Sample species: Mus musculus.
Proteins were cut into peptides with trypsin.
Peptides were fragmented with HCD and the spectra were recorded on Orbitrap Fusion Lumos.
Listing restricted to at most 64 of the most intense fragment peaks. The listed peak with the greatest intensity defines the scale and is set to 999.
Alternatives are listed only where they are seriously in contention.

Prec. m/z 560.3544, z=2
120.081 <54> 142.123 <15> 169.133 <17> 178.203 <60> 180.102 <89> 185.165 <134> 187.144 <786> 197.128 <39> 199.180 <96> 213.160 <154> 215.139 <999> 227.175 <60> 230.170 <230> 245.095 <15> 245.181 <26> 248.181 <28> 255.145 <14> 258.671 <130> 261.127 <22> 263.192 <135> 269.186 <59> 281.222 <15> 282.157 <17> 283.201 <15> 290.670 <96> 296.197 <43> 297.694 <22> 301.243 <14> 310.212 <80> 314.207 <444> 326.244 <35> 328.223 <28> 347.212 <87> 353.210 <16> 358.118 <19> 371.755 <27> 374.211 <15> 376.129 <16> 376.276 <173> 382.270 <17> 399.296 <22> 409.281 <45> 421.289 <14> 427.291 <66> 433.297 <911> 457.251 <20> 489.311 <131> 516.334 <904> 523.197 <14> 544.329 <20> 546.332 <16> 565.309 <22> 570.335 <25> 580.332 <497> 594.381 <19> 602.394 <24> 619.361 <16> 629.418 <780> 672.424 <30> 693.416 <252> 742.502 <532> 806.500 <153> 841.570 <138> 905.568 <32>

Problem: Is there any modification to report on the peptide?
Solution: Yes, it bears oxidation on M6 and a TMT 6/10/11-plex tag on K8.

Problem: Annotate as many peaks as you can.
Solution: 376.276 -> y1; 433.297 -> y2; 580.332 -> y3; 693.416 -> y4; 347.212 -> y4²⁺; 806.500 -> y5; 905.568 -> y6; 215.139 -> b2; 314.207 -> b3; 427.291 -> b4; 516.334 -> y3-CH4SO; 629.418 -> y4-CH4SO; 742.502 -> y5-CH4SO; 841.570 -> y6-CH4SO; 197.128 -> b2-H2O; 296.197 -> b3-H2O; 409.281 -> b4-H2O; 187.144 -> a2; 399.296 -> a4; 185.165 -> int LV-CO; 199.180 -> int LL-CO; 213.160 -> int LV; 227.175 -> int LL; 261.127 -> int LM(ox); 326.244 -> int LVL; 374.211 -> int LLM(ox); 230.170 -> whole tag

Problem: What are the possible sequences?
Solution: TLVLLM(ox)GK(tmt)
Confidence: high, 99%